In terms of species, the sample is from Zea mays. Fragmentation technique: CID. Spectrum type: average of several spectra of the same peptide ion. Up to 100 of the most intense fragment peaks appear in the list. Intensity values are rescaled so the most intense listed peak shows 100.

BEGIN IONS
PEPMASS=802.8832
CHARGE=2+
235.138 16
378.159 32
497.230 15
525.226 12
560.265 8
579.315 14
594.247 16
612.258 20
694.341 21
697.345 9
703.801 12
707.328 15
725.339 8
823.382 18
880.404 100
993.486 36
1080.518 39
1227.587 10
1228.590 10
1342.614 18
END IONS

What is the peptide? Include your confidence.
YVDFSIGEDSGFIR
Confidence: 99%
Next best: none close

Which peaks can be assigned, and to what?
m/z 579.315: y5
m/z 694.341: y6
m/z 823.382: y7
m/z 880.404: y8
m/z 993.486: y9
m/z 1080.518: y10
m/z 1227.587: y11
m/z 1342.614: y12
m/z 378.159: b3
m/z 525.226: b4
m/z 612.258: b5
m/z 725.339: b6
m/z 594.247: b5-H2O
m/z 707.328: b6-H2O
m/z 235.138: a2
m/z 497.230: a4
m/z 697.345: a6
m/z 1228.590: y11 iso1

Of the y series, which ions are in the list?
y5, y6, y7, y8, y9, y10, y11 and y12.

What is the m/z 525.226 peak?
At m/z 525.226: b4, corresponding to the first 4 residues (YVDF), charge 1+.

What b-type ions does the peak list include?
b3, b4, b5 and b6.